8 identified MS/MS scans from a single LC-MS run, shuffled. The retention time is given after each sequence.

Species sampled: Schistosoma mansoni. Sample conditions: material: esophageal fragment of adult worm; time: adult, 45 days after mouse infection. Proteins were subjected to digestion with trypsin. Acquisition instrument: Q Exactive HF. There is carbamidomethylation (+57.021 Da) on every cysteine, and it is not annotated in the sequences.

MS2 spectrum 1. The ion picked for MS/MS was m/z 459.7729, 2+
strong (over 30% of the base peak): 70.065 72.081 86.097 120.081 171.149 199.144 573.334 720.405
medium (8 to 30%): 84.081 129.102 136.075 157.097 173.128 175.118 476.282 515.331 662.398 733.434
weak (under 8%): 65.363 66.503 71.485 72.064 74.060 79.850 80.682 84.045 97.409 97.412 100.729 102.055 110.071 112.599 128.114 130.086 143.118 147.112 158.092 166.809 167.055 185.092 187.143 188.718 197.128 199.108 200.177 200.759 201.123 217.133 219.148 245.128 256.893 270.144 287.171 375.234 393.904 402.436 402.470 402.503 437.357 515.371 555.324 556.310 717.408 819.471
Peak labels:
ion	m/z
y1	175.12
y3	375.23
y4	476.28
y5	573.33
y5++	287.17
y6	720.41
y7	819.47
b2	199.14
y1-NH3	158.09
y5-H2O	555.32
y5-NH3	556.31
a2	171.15
SL-CO internal	173.13
PT internal	199.11
SL internal	201.12
FP-CO internal	217.13
FP internal	245.13
immonium P	70.07
immonium V	72.08
immonium T	74.06
immonium L/I	86.10
immonium F	120.08
Likeliest peptide: VVFPTSLR (near certain)
Recorded at 47.7 min

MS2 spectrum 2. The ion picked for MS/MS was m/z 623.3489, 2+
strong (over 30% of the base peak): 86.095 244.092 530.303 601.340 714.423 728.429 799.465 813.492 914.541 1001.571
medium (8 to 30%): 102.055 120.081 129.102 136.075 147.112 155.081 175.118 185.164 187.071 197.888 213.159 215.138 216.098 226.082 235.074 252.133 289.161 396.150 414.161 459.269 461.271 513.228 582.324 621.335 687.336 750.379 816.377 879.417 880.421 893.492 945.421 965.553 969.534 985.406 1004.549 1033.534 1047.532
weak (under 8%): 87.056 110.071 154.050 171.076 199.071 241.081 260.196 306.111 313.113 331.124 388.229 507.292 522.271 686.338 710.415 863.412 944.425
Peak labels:
ion	m/z
y1	147.11
y2	260.20
y4	461.27
y7	728.43
y8	799.47
y10	1033.53
b2	213.16
y1-H2O	129.10
y7-H2O	710.42
y10-CH4SO	969.53
a2	185.16
SM[Oxidation]A internal	306.11
PGLSNL internal	582.32
immonium L/I	86.10
immonium N	87.06
Likeliest peptide: VLSM[Oxidation]APGLSNLK (near certain)
Further peaks fit a co-eluting peptide: NESTVIAAAVGGR, 2+, precursor 622.83. Ions: y1 175.12, b2 244.09, y3 289.16, b3 331.12, y4 388.23, y5 459.27, y6 530.30, y7 601.34, y8 714.42, y9 813.49, y10 914.54, y11 1001.57
Recorded at 43.7 min

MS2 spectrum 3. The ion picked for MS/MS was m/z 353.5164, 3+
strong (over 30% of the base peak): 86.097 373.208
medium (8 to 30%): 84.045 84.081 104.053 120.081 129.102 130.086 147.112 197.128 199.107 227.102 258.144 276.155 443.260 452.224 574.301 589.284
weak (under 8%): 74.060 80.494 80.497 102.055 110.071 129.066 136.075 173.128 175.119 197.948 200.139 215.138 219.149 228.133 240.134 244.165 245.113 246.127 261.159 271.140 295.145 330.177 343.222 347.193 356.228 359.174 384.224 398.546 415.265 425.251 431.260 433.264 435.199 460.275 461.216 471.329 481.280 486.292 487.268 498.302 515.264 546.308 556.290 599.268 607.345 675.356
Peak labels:
ion	m/z
y1	147.11
y1++	74.06
y2	276.16
y3	373.21
y4	486.29
y1-H2O	129.10
y1-NH3	130.09
y2-H2O	258.14
a1	102.06
immonium E-H2O	84.05
immonium K-NH3	84.08
immonium L/I	86.10
Likeliest peptide: EVESQLPEK (very likely)
Recorded at 28.9 min

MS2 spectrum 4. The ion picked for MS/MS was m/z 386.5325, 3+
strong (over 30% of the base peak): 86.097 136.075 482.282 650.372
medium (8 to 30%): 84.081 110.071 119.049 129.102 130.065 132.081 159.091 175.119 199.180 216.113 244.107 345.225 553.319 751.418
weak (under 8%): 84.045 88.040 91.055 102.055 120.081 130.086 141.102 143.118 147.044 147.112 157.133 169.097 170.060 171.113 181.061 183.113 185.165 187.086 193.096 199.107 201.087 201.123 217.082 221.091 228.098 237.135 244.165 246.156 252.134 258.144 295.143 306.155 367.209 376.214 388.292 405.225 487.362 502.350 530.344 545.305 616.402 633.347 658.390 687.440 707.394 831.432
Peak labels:
ion	m/z
y1	175.12
y2	246.16
y3	345.23
y4	482.28
y5	553.32
y6	650.37
y7	751.42
y7++	376.21
b2	221.09
y6-NH3	633.35
y7-H2O++	367.21
a2	193.10
PA-CO internal	141.10
VA-CO internal	143.12
PA internal	169.10
VA internal	171.11
TP internal	199.11
GW-CO internal	216.11
HV internal	237.14
GW internal	244.11
PAH internal	306.16
PAHV internal	405.23
immonium H	110.07
immonium Y	136.08
immonium W	159.09
Likeliest peptide: YGWTPAHVAR (near certain)
Further peaks fit a co-eluting peptide: DEEVAEVLKK, 3+, precursor 387.21. Ions: y1 147.11, y3 388.29, y4 487.36, y5 616.40, y6 687.44
Recorded at 35.0 min

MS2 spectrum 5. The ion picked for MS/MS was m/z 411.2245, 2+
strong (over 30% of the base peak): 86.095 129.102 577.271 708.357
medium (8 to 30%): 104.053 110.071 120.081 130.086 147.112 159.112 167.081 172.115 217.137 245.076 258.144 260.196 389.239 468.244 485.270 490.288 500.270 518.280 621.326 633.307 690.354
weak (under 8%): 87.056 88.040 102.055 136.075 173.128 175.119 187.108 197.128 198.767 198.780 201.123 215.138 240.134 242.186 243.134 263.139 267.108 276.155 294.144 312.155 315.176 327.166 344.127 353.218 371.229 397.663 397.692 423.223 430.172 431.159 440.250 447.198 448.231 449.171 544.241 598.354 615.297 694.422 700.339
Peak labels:
ion	m/z
y1	147.11
y2	260.20
y3	389.24
y4	490.29
y5	621.33
y6	708.36
b2	201.12
y1-H2O	129.10
y1-NH3	130.09
y3-H2O	371.23
y6-H2O	690.35
b5-H2O	544.24
a2	173.13
EL-CO internal	215.14
EL internal	243.13
SMTE internal	449.17
immonium L/I	86.10
immonium E	102.06
immonium M	104.05
Likeliest peptide: ISMTELK (near certain)
Further peaks fit a co-eluting peptide: KLENLDELEK, 3+, precursor 410.89. Ions: b2 242.19, y2 276.16, b4 485.27, y4 518.28, b5 598.35, y5 633.31
Recorded at 36.8 min

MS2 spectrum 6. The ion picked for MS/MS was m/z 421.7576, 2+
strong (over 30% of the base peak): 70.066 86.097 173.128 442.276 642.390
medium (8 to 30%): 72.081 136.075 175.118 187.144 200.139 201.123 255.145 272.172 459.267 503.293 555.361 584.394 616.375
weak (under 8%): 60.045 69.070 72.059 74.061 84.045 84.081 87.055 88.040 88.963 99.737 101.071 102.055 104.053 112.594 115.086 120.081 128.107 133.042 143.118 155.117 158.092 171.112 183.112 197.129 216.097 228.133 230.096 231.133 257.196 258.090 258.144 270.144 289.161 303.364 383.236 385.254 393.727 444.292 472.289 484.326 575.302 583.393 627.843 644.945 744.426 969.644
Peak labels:
ion	m/z
y1	175.12
y2	272.17
y3	385.25
y4	442.28
y5	555.36
y6	642.39
b2	201.12
y1-NH3	158.09
y2-NH3	255.15
b2-H2O	183.11
b3-H2O	270.14
a1	60.05
a2	173.13
IG-CO internal	143.12
IG internal	171.11
SIG internal	258.14
immonium P	70.07
immonium L/I	86.10
Likeliest peptide: SISIGLPR (near certain)
Recorded at 46.4 min

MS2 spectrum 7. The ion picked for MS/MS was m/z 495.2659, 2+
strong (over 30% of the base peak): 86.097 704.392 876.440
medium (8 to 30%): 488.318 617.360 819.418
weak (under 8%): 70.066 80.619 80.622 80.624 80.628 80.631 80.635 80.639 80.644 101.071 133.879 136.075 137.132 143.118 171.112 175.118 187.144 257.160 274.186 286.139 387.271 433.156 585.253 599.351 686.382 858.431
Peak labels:
ion	m/z
y1	175.12
y2	274.19
y3	387.27
y4	488.32
y5	617.36
y6	704.39
y7	819.42
y8	876.44
b2	171.11
b3	286.14
y2-NH3	257.16
y5-H2O	599.35
y6-H2O	686.38
y8-H2O	858.43
b6-H2O	585.25
a2	143.12
DSET internal	433.16
immonium L/I	86.10
Likeliest peptide: IGDSETIVR (near certain)
Recorded at 31.5 min

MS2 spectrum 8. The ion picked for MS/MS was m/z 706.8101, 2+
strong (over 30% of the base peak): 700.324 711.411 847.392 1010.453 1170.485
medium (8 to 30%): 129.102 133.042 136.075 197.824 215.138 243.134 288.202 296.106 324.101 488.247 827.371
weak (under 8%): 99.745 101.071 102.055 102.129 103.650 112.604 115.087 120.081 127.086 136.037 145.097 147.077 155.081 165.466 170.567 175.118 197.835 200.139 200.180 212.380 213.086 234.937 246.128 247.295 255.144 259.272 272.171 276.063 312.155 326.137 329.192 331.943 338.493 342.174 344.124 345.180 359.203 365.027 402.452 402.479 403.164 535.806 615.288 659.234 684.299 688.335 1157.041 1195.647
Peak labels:
ion	m/z
y1	175.12
y2	272.17
y3	359.20
y4	488.25
y6	700.32
y7	847.39
y8	1010.45
y9	1170.49
b2	243.13
b3	403.16
y2-NH3	255.14
y3-NH3	342.17
a2	215.14
PD internal	213.09
CY-CO internal	296.11
CY internal	324.10
immonium E	102.06
immonium F	120.08
immonium C(cam)	133.04
immonium Y	136.08
Likeliest peptide: IECYFPDESPR (near certain)
Recorded at 45.9 min